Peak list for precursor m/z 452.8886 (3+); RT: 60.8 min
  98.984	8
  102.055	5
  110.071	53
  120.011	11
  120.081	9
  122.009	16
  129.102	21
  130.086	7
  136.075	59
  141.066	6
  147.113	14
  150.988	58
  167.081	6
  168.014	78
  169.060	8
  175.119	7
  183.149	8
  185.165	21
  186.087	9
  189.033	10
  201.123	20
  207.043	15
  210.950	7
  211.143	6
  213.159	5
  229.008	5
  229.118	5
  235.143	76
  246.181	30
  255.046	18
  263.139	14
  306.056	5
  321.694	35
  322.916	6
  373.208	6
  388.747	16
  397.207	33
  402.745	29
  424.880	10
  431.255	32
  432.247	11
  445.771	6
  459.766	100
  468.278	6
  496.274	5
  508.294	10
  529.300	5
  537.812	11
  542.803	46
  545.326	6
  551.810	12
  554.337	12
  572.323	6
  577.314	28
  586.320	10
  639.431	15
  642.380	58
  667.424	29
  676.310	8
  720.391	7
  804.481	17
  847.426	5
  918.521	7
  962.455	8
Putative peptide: RVLGQLHGGPSSC(mmts) (prob. 0.99)
Modified residues: methylthio (MMTS) blocking on C13
Formula: C55H93N19O17S2
Monoisotopic mass: 1355.6438 Da
Precursor mass error: +0.1 ppm
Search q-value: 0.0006
Cleavage: one end was not made by the enzyme
Stretches of unproven order: R1-Q5
Fragment annotation:
- y1, 168.014
- y2, 255.046
- b5, 554.337
- b6, 667.424
- b7, 804.481
- b7^2, 402.745
- b8^2, 431.255
- b9, 918.521
- b9^2, 459.766
- b10^2, 508.294
- b11^2, 551.810
- b2-NH3^2, 120.081
- b11-H2O^2, 542.803
- b12-H2O^2, 586.320
- a6, 639.431
- immonium H, 110.071

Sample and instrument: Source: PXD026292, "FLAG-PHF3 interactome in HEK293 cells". The material is from Homo sapiens. The study identifies PHF3 as a reader of the phosphorylated RNA polymerase II C-terminal domain and a regulator of transcription and mRNA stability. This dataset maps the PHF3 interactome: FLAG-tagged PHF3 was transiently expressed in HEK293T cells and immunoprecipitated with anti-FLAG beads, with empty-vector immunoprecipitations as controls, across several independent experiments. Anti-FLAG M2 immunoprecipitation from transfected HEK293T lysates, glycine elution, reduction/alkylation, trypsin digest, C18 StageTip desalting; nanoLC (PepMap C18, 120 min gradient) on Q Exactive, data-dependent top-12 MS/MS. Recorded for this sample: strain: HEK293T; material: cells (anti-FLAG immunoprecipitate); time: 48 h after transfection. enzyme=trypsin. The peptide ions were fragmented by HCD; the mass spectrometer was Q Exactive.